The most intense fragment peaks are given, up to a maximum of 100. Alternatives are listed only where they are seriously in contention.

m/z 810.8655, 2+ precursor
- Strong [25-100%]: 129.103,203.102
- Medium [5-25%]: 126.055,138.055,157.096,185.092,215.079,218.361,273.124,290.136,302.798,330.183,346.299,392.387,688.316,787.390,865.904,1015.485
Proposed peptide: KLEDSDVIDDSNSPS
Assignment confidence: high
PTMs: none
Error: +0.1 ppm
Share of listed intensity explained: 52%
Observed mass: 1619.716 Da
Annotated peaks: [(203.102, "y2"), (290.136, "y3"), (688.316, "b6"), (787.390, "b7"), (1015.485, "b9"), (185.092, "y2-H2O")]

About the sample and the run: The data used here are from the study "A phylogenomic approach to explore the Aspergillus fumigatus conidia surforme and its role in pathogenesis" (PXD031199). The sample: material: conidial surface peptides (trypsin shaving); medium: potato dextrose agar. Enzymatic digestion was performed using trypsin. Recorded on Q Exactive HF.